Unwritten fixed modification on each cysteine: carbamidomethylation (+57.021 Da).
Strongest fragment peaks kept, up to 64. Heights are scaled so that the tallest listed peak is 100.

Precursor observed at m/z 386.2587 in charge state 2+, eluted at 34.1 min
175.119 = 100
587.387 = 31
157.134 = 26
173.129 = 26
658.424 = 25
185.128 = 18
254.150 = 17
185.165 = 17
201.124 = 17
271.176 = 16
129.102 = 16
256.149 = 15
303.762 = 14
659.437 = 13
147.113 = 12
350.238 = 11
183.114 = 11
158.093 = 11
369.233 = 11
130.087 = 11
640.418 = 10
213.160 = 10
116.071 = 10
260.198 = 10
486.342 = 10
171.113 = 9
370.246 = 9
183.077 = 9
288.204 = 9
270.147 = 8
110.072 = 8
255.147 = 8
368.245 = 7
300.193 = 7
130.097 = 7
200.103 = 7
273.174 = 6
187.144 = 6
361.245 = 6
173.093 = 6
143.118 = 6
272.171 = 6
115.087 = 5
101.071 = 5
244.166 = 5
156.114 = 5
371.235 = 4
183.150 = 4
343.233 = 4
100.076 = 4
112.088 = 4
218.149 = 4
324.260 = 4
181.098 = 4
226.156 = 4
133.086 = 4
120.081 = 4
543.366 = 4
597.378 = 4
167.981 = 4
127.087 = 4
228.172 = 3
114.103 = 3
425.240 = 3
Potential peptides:
1) IATVVIR [95%]
PTMs: none
Elemental formula: C35H66N10O9
Mass error: +1.8 ppm
Observed mass: 770.503 Da
Order not shown by the fragments: none
Peak identities: 112.088 immonium R-NH3; 157.134 a2; 158.093 y1-NH3; 175.119 y1; 185.128 b2; 271.176 y2-NH3; 288.204 y2; 300.193 TVV internal; 370.246 y3-NH3; 486.342 y4; 587.387 y5; 640.418 y6-H2O; 658.424 y6

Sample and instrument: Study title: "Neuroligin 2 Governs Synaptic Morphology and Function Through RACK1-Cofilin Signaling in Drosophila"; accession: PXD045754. Organism of origin: Drosophila melanogaster. Sample details: extract: affinity pull-down. Cleavage enzyme: trypsin. Data were collected with HCD fragmentation on Q Exactive.